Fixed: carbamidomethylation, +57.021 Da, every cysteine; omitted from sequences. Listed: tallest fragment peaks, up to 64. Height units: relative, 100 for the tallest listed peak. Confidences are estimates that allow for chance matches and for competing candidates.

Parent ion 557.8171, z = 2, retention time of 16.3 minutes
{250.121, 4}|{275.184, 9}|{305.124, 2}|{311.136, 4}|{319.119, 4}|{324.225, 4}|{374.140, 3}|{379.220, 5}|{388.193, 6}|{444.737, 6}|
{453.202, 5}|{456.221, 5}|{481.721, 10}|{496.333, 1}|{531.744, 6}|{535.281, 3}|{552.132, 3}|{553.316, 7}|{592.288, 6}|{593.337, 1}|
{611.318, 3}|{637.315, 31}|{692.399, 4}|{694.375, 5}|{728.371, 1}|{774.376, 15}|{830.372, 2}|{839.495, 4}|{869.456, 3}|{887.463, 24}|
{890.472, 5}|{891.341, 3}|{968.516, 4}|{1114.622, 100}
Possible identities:
1. KVLHDVFEK | almost certain
Formula: C52H83N13O14; Calculated mass: 1113.6182 Da; Error: +1.3 ppm; Share of listed intensity explained: 63%; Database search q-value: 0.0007; Source protein: Very-long-chain acyl-CoA synthetase (CCNA_02384, A0A0H3CAI6); Measured neutral mass: 1113.620 Da; Order not fixed by the main ion series: K1-V2, F7-E8
Peak labels:
mz,ion
324.225,b3-NH3
593.337,b5
637.315,y5
692.399,b6
774.376,y6
869.456,y7-H2O
887.463,y7
968.516,b8
1114.622,precursor

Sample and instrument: The sample derives from Caulobacter vibrioides NA1000. Proteolysis: trypsin. Acquisition instrument: timsTOF Pro.